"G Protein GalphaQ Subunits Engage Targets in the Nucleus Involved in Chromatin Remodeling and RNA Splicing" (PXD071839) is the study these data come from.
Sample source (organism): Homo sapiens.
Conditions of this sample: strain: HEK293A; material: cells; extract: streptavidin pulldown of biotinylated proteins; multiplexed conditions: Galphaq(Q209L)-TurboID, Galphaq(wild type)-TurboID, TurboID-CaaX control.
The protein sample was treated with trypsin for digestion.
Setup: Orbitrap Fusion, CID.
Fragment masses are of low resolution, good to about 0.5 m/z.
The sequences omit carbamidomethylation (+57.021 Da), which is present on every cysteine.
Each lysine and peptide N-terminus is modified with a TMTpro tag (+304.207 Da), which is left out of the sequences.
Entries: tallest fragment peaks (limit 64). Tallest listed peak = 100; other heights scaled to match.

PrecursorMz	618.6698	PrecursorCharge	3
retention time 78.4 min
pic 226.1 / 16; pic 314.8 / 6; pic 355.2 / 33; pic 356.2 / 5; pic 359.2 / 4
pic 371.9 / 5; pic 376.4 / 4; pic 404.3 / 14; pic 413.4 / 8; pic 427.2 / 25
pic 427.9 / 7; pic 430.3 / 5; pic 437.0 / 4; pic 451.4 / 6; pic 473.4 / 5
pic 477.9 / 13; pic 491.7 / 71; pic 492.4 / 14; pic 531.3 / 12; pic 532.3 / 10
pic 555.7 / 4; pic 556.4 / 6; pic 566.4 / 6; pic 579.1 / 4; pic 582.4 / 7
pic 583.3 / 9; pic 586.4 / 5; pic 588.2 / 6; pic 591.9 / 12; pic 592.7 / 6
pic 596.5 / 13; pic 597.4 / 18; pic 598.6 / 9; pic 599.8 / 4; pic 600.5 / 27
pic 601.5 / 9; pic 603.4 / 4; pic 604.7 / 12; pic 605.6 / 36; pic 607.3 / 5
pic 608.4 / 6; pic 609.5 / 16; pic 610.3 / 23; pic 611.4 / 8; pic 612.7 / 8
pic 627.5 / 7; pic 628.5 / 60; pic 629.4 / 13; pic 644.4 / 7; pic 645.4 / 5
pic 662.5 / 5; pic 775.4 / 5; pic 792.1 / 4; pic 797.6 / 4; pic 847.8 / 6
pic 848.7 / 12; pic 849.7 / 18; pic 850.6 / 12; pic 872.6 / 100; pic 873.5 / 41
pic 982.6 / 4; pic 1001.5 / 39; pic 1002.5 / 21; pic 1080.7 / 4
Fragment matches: {"359.2": "y3", "430.3": "y4", "531.3": "y5", "644.4": "y6", "775.4": "y7", "872.6": "y8", "437.0": "y8^2", "1001.5": "y9", "404.3": "b1", "628.5": "b3", "314.8": "b3^2", "427.2": "b5^2", "982.6": "b6", "491.7": "b6^2", "662.5": "b9^2", "792.1": "b12^2", "627.5": "y6-NH3", "473.4": "b2-H2O", "610.3": "b3-H2O", "376.4": "a1", "600.5": "a3", "605.6": "b8^2 or y11-NH3^2", "612.7": "parent-H2O^3", "611.4": "b3-H2O iso1", "629.4": "b3 iso1", "873.5": "y8 iso1", "1002.5": "y9 iso1"}
Best hit: VSHPQEPMLTASPR (firm, 99%)
Modified residues: only the fixed ones
Elemental formula: C74[13C]7H133N21[15N]2O24S
Precursor mass error: +4.6 ppm
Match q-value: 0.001
Protein's organism: Homo sapiens
Observed mass: 1852.988 Da
Order not shown by the fragments: S2-H3, P4-Q5, P13-R14